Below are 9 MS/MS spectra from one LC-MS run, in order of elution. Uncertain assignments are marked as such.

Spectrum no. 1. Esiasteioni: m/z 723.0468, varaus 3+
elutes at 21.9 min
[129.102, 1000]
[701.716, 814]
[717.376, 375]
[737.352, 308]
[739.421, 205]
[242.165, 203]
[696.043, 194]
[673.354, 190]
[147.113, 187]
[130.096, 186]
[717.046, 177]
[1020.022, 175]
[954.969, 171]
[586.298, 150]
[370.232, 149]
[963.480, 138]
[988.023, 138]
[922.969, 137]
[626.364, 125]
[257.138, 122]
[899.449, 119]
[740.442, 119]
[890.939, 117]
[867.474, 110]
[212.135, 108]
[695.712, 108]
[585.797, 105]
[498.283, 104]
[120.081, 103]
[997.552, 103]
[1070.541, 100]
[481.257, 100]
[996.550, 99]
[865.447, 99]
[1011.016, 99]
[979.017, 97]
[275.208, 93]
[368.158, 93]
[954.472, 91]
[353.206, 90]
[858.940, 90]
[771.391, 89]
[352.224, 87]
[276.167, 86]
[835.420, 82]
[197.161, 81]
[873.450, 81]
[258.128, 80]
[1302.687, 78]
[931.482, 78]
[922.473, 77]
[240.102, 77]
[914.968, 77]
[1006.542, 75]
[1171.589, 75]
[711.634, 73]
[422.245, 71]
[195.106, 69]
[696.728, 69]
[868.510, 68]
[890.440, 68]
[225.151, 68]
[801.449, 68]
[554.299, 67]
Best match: unassigned

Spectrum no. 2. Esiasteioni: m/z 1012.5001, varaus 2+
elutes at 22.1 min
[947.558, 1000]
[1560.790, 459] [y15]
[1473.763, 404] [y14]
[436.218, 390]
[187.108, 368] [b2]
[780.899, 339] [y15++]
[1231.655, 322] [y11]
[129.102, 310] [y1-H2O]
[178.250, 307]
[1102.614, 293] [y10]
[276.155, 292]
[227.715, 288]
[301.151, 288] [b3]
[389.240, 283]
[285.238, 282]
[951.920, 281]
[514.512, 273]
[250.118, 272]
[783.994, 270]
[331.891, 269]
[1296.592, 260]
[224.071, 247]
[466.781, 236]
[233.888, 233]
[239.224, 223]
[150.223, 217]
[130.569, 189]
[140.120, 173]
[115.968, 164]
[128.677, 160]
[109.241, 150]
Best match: VSNYSGNAEKIEKDVN(+0.98)GAK
Probability: 25%

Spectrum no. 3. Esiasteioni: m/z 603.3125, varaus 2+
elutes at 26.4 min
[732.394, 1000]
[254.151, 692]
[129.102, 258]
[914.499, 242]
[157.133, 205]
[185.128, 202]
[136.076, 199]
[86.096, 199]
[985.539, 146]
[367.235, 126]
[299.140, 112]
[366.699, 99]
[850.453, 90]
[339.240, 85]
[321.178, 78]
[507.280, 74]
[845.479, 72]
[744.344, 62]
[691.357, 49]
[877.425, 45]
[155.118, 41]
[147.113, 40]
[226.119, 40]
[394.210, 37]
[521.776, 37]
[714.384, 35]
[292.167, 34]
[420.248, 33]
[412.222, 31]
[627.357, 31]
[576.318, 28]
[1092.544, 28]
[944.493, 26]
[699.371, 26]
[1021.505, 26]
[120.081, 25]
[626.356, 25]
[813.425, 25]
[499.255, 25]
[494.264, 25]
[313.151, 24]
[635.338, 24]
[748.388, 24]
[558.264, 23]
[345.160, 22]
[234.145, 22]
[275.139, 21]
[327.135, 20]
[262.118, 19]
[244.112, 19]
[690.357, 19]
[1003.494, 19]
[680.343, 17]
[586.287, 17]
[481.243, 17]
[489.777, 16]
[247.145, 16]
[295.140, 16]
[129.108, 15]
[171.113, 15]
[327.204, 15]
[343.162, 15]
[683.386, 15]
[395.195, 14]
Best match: none found

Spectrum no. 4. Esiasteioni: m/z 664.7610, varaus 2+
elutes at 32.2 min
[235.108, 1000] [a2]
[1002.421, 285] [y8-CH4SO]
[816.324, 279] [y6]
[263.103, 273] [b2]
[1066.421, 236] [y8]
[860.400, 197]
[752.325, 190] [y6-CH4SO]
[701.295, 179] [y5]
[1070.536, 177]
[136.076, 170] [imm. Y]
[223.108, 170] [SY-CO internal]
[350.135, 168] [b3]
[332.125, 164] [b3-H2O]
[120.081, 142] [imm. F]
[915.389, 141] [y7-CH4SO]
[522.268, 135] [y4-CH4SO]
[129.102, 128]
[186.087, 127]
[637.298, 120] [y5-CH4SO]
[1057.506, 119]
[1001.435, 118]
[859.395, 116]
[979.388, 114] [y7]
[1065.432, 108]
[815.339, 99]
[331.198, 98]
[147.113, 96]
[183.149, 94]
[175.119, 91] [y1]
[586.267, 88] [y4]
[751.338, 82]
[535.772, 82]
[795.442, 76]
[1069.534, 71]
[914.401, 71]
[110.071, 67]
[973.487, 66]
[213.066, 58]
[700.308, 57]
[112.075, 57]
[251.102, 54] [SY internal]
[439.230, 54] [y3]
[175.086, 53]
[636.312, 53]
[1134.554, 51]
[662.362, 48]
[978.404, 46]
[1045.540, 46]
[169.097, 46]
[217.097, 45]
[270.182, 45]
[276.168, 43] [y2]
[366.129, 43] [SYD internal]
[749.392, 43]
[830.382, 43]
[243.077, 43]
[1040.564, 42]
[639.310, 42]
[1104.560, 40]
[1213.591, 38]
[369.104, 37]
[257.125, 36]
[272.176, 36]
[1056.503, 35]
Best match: DFSYDN(+0.98)M(+15.99)YTR
Probability: 98%
Calculated mass: 1327.5027 Da
Backbone bonds with an ion: 8 of 9
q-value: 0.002
Residues whose order the peaks leave open: D1-F2

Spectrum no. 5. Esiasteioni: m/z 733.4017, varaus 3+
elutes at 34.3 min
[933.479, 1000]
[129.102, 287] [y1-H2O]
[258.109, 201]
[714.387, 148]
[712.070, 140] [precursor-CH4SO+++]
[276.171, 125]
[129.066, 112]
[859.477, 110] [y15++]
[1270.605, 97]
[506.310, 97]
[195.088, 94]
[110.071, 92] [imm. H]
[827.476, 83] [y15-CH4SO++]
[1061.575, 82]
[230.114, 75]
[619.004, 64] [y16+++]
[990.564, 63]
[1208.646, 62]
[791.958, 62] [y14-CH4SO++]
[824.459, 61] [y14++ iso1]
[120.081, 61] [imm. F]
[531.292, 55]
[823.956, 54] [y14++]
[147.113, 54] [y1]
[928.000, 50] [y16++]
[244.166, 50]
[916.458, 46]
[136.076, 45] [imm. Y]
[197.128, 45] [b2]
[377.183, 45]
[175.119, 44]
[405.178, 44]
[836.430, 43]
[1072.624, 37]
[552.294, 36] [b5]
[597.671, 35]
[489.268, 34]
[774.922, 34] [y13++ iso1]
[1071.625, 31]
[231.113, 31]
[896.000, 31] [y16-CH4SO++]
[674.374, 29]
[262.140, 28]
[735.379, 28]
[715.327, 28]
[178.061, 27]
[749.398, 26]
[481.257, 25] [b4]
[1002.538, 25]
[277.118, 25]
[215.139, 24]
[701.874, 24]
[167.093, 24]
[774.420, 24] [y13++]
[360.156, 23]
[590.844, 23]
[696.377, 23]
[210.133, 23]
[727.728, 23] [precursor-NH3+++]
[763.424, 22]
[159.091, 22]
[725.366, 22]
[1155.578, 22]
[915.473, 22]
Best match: (+26.02)-IGFHAVSDRPGYIIM(+15.99)RPVK
Probability: 30%
Other possibilities: (+26.02)-IGFHAVSDRP(+15.99)GYIIMRPVK 5%
The doubt is over which residue is modified.

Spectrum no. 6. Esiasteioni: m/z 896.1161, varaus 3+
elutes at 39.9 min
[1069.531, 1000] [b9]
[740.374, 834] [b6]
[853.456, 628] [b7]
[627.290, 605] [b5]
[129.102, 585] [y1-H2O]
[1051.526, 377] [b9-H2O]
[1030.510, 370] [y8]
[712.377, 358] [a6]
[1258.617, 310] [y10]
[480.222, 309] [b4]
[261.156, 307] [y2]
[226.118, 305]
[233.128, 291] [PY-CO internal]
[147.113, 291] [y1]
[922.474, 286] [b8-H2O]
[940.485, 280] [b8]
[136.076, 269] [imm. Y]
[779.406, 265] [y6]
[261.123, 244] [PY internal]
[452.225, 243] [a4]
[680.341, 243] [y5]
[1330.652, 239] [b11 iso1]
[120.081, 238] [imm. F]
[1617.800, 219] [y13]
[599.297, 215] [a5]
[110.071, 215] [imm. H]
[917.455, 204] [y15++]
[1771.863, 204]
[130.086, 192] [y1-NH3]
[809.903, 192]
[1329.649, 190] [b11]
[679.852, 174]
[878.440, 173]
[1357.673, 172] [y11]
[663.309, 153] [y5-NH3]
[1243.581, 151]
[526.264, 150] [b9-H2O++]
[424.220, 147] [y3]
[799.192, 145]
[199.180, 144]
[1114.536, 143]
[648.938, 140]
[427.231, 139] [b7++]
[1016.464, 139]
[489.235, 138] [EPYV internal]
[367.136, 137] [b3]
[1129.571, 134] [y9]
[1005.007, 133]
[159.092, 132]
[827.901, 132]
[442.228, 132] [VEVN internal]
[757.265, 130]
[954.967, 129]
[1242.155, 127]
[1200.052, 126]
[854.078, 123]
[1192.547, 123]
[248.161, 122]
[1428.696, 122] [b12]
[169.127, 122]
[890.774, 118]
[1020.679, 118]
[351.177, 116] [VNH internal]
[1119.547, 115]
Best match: GH(+57.02)DIFILSEPYVEVNHVQQYNK
Probability: 60%
Other possibilities: (+57.02)-GHDIFILSEPYVEVNHVQQYNK 15%
The doubt is over which residue is modified.

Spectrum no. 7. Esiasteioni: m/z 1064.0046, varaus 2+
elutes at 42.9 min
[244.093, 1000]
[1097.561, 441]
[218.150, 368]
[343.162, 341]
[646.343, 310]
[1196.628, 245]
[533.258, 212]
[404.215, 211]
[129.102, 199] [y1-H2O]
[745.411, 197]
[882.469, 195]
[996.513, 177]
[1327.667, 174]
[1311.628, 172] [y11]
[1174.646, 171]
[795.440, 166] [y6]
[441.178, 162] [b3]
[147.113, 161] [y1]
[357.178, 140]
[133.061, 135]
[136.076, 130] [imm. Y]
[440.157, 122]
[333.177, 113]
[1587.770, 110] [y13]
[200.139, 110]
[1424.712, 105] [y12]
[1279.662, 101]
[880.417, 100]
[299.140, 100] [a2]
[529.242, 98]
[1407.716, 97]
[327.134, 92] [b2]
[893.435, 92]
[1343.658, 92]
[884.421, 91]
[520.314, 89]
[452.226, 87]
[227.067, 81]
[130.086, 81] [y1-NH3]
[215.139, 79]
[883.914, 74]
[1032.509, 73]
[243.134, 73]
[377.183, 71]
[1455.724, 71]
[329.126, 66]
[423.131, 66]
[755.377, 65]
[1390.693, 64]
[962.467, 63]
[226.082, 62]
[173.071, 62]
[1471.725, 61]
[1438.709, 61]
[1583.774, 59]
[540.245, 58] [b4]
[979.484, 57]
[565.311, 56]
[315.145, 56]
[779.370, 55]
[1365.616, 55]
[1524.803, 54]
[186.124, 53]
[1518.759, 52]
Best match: YYNVYIGDNTEPFEFKK
Probability: 90%
Calculated mass: 2125.9997 Da
Backbone bonds with an ion: 7 of 16
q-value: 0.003
Residues whose order the peaks leave open: G7-E11, P12-K16

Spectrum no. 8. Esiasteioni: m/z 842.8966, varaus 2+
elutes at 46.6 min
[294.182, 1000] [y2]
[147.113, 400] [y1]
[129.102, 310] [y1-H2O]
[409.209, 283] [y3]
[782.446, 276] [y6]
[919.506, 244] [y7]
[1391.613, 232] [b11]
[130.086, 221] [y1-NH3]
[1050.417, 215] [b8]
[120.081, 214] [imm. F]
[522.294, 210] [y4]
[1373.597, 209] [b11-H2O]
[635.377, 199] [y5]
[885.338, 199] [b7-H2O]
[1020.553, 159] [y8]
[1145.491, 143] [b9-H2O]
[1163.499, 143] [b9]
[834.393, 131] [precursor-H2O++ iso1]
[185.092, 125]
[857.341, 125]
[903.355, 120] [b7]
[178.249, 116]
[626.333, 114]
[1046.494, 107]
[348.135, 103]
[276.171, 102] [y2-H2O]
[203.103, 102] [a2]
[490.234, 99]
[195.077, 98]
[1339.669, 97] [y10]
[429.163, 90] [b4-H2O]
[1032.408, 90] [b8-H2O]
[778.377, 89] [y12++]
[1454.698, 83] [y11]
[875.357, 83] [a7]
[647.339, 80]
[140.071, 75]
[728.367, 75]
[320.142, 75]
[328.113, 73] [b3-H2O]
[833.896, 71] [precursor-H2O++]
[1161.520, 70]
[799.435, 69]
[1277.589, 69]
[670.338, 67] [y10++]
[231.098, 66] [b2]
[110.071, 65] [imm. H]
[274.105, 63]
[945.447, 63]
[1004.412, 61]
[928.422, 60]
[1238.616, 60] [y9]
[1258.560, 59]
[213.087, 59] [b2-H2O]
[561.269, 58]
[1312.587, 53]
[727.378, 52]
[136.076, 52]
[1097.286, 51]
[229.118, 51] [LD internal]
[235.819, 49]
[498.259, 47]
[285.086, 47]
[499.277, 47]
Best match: ETDTW(+31.99)THFLLDFK
Probability: 90%
Calculated mass: 1683.7781 Da
Backbone bonds with an ion: 12 of 12
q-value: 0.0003
Residues whose order the peaks leave open: none

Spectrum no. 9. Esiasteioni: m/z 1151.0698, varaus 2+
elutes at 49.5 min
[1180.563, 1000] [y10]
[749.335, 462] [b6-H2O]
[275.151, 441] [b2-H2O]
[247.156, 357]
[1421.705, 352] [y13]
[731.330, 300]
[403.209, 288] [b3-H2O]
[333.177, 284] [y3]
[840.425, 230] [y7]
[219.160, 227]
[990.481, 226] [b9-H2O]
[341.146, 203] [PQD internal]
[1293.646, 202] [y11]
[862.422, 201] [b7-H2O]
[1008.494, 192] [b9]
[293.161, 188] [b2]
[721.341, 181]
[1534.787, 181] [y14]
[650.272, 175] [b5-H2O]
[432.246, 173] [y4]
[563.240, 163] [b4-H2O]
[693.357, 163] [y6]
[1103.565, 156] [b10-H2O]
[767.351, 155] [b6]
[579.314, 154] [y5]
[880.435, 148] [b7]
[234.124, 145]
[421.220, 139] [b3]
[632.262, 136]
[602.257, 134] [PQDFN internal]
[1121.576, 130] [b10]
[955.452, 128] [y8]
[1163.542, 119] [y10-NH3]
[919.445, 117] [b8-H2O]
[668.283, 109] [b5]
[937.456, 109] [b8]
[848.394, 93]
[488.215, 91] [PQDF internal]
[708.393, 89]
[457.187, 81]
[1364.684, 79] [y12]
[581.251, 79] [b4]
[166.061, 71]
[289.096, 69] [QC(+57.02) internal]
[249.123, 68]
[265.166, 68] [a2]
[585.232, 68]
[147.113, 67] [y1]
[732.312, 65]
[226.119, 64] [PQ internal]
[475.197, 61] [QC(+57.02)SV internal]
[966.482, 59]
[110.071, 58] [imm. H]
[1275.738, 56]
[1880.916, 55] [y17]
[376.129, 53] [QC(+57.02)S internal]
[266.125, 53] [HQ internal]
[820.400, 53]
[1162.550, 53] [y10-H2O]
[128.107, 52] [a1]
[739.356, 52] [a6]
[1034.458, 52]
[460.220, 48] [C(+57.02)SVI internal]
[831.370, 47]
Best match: (+42.01)-IHQC(+57.02)SVIGALPQDFNFVGEK
Probability: 90%
Calculated mass: 2300.1260 Da
Backbone bonds with an ion: 16 of 19
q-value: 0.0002
Residues whose order the peaks leave open: I1-H2, P11-Q12, G18-E19

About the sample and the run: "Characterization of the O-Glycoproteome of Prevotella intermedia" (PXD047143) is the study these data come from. The sample is from Prevotella intermedia ATCC 25611 = DSM 20706. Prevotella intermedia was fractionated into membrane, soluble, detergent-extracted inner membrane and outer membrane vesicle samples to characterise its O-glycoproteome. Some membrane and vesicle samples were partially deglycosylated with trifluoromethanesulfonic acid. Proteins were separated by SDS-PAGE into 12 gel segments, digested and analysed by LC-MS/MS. Experimental condition: strain: ATCC 25611. Proteins were digested with trypsin. The measurements were made on Orbitrap Fusion Lumos.